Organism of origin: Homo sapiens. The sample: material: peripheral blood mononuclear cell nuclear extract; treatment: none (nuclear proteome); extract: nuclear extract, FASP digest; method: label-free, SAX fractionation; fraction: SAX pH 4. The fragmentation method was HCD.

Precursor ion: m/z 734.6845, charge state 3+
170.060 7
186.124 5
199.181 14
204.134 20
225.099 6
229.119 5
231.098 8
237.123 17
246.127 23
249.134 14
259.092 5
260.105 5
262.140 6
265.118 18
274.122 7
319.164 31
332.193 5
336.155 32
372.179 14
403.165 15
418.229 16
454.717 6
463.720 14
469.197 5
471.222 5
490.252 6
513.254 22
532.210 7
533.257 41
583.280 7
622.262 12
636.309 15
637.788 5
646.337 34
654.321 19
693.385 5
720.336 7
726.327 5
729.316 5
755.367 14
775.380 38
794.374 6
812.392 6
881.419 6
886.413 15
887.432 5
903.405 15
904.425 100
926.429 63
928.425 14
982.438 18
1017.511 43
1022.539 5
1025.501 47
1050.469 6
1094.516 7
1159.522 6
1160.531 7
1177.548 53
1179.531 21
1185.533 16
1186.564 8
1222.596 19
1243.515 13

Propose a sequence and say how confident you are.
ISHSASATGNVC[Carbamidomethyl]IEEIDVDGK, 99%

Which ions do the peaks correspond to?
y2-H2O (186.124), y2 (204.134), internal SH (225.099), internal ID (229.119), internal EE-CO (231.098), internal C[Carbamidomethyl]I-CO (246.127), internal EE (259.092), internal VC[Carbamidomethyl] (260.105), internal C[Carbamidomethyl]I (274.122), y3 (319.164), internal IEE (372.179), internal C[Carbamidomethyl]IE (403.165), y4 (418.229), b10-H2O^2 (454.717), b10^2 (463.720), b11^2 (513.254), internal C[Carbamidomethyl]IEE (532.210), y5 (533.257), b6 (583.280), b7-H2O (636.309), y6 (646.337), b7 (654.321), b8 (755.367), y7 (775.380), b9-H2O (794.374), b9 (812.392), y8-H2O (886.413), y8 (904.425), b10 (926.429), y9 (1017.511), b11 (1025.501), y10-H2O (1159.522), y10-H2O+i (1160.531), y10 (1177.548), b12 (1185.533)